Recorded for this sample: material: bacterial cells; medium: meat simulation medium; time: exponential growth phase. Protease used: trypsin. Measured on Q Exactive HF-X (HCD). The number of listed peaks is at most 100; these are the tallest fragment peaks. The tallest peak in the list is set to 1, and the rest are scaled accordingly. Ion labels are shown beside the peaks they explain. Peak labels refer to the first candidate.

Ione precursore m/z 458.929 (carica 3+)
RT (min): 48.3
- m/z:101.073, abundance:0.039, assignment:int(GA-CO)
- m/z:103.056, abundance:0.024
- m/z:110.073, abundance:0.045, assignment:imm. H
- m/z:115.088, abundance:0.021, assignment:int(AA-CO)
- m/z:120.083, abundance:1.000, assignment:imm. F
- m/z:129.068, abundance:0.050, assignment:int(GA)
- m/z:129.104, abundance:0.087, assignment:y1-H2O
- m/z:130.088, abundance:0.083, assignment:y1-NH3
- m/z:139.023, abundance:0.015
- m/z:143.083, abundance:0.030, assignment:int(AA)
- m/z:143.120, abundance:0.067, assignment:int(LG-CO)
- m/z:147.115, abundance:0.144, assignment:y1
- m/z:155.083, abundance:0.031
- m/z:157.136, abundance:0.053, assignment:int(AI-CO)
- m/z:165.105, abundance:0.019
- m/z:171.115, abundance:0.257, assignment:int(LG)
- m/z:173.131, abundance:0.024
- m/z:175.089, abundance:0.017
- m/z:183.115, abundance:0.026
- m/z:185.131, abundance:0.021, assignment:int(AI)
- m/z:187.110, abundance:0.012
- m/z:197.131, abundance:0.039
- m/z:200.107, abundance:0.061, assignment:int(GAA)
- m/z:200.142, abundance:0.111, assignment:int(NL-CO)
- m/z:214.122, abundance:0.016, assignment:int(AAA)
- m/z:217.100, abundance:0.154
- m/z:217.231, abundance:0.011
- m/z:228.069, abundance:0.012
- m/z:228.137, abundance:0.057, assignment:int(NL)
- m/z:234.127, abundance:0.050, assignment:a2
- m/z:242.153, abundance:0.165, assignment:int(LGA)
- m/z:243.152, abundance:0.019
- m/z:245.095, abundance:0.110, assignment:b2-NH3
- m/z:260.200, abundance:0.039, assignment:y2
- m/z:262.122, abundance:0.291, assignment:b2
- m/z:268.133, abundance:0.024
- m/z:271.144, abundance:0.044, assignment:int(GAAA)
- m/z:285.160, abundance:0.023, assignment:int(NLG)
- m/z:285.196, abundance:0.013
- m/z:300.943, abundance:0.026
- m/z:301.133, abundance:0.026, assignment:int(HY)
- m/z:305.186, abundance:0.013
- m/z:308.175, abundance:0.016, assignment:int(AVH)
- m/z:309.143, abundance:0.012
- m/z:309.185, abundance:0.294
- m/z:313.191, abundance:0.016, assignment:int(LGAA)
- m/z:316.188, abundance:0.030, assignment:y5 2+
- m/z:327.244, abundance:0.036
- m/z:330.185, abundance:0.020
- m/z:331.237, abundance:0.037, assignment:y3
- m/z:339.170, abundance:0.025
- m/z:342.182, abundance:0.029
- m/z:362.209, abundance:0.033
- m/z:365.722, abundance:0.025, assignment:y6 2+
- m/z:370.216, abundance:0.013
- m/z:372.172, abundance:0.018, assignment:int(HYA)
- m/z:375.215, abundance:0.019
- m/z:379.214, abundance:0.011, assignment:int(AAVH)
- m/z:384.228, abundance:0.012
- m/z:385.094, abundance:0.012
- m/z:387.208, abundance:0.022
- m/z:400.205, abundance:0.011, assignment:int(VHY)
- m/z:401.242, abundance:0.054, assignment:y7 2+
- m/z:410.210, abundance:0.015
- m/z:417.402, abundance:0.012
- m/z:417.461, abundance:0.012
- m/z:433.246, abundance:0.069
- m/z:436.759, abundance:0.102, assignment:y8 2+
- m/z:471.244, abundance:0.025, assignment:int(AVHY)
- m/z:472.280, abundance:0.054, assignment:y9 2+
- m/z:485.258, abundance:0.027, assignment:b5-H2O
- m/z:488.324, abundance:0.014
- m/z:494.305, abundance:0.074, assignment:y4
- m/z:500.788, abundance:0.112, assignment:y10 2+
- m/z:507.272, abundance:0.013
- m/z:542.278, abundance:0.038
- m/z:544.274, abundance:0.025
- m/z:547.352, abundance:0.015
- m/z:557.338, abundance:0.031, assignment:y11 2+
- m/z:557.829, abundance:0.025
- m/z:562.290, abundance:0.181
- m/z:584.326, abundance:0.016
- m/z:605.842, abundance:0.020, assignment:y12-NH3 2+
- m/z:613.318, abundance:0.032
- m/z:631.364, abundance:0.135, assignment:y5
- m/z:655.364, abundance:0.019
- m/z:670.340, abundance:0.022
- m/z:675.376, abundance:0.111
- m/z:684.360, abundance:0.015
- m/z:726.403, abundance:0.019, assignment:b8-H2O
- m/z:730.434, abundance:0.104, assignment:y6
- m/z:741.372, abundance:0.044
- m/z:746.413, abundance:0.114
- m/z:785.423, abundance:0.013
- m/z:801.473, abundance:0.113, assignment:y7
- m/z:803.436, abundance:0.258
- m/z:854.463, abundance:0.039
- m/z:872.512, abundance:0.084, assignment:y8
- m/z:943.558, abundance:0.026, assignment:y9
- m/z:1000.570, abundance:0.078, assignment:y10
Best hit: FNLGAAAVHYAIK, 0.99
Mods: none | Theoretical neutral mass: 1373.7456 Da | Bond coverage: 11 of 12 | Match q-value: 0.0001 | Measured neutral mass: 1373.765 Da | Residues the ladder does not order: F1-N2